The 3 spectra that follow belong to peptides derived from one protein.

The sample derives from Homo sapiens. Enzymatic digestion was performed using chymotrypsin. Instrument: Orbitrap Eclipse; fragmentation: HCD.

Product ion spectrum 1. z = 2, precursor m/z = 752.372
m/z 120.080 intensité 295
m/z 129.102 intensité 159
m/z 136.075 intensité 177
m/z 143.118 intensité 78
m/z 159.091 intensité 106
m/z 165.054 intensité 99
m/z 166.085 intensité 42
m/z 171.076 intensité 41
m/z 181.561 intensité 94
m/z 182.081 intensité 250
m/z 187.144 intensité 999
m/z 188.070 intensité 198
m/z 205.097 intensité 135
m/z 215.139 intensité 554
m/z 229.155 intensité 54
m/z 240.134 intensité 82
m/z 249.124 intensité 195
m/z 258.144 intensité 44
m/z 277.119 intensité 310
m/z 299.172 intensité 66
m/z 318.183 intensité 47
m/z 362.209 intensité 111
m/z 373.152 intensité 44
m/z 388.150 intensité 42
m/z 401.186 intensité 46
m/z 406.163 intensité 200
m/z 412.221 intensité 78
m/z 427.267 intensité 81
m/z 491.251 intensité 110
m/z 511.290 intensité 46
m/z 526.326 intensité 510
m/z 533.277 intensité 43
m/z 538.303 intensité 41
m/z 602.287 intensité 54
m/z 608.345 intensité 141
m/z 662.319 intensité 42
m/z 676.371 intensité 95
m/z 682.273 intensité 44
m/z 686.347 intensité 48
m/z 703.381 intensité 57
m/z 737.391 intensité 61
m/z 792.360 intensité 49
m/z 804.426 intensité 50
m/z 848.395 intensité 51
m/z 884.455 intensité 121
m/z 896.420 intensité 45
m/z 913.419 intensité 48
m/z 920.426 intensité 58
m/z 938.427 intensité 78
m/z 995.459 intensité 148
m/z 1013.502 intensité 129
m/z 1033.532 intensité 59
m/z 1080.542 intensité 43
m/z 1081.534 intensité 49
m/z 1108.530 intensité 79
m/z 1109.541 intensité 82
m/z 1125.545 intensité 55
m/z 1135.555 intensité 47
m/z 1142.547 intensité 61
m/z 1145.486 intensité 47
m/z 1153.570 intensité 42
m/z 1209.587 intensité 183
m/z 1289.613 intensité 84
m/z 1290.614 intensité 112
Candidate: TLFEEFEKQGIY, 99%
Peaks accounted for: 120.080 -> Imm-F | 136.075 -> Imm-Y | 182.081 -> y1+ | 187.144 -> a2+ | 215.139 -> b2+ | 240.134 -> int. EK-H2O | 249.124 -> int. FE-CO | 258.144 -> int. EK | 277.119 -> int. FE | 299.172 -> int. QGI | 362.209 -> b3+ | 388.150 -> int. FEE-H2O | 406.163 -> int. FEE | 427.267 -> int. KQGI | 491.251 -> b4+ | 533.277 -> int. FEKQ | 602.287 -> b5-H2O+ | 608.345 -> y5+ | 737.391 -> y6+ | 884.455 -> y7+ | 896.420 -> b7+ | 1013.502 -> y8+ | 1135.555 -> b9-NH3+ | 1142.547 -> y9+ | 1209.587 -> b10+ | 1289.613 -> y10+ | 1290.614 -> y10+ isotope

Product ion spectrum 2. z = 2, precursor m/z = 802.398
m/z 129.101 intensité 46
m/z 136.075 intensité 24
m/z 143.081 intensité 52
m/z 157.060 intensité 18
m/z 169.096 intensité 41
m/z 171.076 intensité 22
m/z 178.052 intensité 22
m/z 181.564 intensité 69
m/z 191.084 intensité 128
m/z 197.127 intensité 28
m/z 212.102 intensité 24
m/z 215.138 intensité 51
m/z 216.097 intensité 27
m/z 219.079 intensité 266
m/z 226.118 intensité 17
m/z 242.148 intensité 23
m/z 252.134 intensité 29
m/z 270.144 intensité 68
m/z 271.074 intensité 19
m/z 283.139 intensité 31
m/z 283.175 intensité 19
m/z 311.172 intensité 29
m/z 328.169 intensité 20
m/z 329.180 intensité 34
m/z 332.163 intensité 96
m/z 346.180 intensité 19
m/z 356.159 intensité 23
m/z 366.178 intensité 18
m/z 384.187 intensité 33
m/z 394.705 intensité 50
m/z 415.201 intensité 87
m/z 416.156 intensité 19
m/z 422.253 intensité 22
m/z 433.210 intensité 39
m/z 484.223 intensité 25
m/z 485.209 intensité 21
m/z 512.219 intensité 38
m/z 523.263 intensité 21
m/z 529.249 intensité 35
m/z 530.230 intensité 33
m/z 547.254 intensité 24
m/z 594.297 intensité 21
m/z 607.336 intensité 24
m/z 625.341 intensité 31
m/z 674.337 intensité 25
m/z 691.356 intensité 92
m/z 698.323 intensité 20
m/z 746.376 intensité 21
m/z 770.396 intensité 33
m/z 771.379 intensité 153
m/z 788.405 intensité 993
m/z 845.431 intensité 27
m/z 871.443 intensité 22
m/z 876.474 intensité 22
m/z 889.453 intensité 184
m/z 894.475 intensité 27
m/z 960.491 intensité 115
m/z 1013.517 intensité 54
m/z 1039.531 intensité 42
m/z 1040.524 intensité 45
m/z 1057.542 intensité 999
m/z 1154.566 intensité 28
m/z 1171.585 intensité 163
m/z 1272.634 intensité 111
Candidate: SMLTNPATPPARGQY, 99%
Peaks accounted for: 136.075 -> Imm-Y | 169.096 -> int. PA | 191.084 -> a2+ | 197.127 -> int. LT-H2O | 212.102 -> int. NP | 215.138 -> int. LT | 216.097 -> int. TN | 219.079 -> b2+ | 252.134 -> int. PAT-H2O | 270.144 -> int. PAT | 283.139 -> int. NPA | 311.172 -> int. LTN-H2O | 328.169 -> int. MLT-H2O | 329.180 -> int. LTN | 332.163 -> b3+ | 346.180 -> int. MLT | 384.187 -> int. TNPA | 394.705 -> y7++ | 415.201 -> b4-H2O+ | 422.253 -> int. PPAR | 433.210 -> b4+ | 523.263 -> y4+ | 529.249 -> b5-H2O+ | 530.230 -> b5-NH3+ | 547.254 -> b5+ | 594.297 -> y5+ | 691.356 -> y6+ | 698.323 -> b7-NH3+ | 771.379 -> y7-NH3+ | 788.405 -> y7+ | 871.443 -> y8-H2O+ | 889.453 -> y8+ | 960.491 -> y9+ | 1039.531 -> y10-H2O+ | 1040.524 -> y10-NH3+ | 1057.542 -> y10+ | 1154.566 -> y11-NH3+ | 1171.585 -> y11+ | 1272.634 -> y12+

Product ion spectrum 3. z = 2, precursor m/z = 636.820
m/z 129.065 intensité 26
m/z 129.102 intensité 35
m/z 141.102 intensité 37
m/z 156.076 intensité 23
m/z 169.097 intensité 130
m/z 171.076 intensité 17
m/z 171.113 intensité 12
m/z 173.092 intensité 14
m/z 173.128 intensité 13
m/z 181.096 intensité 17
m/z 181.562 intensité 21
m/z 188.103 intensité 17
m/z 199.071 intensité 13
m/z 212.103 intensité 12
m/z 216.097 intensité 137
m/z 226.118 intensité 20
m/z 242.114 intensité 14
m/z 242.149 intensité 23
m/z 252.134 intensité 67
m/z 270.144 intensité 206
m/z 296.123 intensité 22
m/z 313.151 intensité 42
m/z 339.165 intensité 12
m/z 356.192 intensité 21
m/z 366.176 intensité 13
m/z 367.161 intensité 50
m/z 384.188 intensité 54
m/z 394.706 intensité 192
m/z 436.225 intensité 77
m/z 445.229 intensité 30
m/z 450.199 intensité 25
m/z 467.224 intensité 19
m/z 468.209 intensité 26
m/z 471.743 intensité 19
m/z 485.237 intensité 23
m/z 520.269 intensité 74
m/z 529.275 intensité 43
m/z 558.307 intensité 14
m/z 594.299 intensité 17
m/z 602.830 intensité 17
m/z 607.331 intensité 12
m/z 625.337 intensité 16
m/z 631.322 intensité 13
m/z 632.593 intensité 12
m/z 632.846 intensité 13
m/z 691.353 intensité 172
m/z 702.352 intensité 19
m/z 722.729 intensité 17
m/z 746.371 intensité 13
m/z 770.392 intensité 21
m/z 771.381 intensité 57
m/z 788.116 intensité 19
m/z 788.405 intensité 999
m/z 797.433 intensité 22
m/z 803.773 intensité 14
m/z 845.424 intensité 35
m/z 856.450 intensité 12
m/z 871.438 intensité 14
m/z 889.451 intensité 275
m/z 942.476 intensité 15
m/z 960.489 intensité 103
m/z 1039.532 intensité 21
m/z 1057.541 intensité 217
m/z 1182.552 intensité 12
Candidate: TNPATPPARGQY, 99%
Peaks accounted for: 141.102 -> int. PA-CO | 169.097 -> int. PA | 173.092 -> int. AT | 188.103 -> a2+ | 199.071 -> b2-NH3+ | 212.103 -> int. NP | 216.097 -> b2+ | 252.134 -> int. PAT-H2O | 270.144 -> int. PAT | 296.123 -> b3-NH3+ | 313.151 -> b3+ | 356.192 -> a4+ | 366.176 -> b4-H2O+ | 367.161 -> y3+ | 384.188 -> b4+ | 394.706 -> y7++ | 436.225 -> y8-H2O++ | 445.229 -> y8++ | 467.224 -> b5-H2O+ | 468.209 -> b5-NH3+ | 471.743 -> y9-H2O++ | 485.237 -> b5+ | 520.269 -> y10-H2O++ | 529.275 -> y10++ | 594.299 -> y5+ | 607.331 -> int. PPARGQ | 691.353 -> y6+ | 771.381 -> y7-NH3+ | 788.405 -> y7+ | 871.438 -> y8-H2O+ | 889.451 -> y8+ | 942.476 -> y9-H2O+ | 960.489 -> y9+ | 1039.532 -> y10-H2O+ | 1057.541 -> y10+

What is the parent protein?
PiggyBac transposable element-derived protein 5 (PGBD5, Q8N414).

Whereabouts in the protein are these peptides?
TLFEEFEKQGIY (350-361), SMLTNPATPPARGQY (379-393), TNPATPPARGQY (382-393).

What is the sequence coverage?
27 of 524 amino acid residues (5%).